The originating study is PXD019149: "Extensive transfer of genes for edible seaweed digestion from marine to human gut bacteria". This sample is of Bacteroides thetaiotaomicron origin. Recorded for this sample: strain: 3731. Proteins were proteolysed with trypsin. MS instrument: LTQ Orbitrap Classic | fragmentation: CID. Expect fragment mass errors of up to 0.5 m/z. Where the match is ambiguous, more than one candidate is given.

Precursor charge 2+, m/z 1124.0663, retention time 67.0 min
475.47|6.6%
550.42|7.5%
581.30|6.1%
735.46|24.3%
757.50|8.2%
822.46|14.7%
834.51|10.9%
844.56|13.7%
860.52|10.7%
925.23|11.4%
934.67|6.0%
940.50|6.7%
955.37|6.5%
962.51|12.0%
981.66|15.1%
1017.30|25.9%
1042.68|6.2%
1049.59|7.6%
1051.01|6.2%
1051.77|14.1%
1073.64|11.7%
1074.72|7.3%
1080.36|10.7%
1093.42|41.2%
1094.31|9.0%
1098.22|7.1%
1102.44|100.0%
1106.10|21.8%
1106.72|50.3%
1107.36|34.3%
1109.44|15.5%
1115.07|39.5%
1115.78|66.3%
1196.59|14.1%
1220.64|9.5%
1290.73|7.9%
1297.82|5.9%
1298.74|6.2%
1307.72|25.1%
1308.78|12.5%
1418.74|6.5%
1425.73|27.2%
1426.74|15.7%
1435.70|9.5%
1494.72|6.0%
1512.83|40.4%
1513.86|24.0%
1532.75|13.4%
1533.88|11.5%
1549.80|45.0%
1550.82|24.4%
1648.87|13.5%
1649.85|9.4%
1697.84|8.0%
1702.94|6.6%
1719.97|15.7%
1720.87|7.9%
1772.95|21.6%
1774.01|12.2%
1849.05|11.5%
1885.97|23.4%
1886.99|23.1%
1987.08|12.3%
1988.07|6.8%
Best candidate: unassigned
Observed mass: 2246.118 Da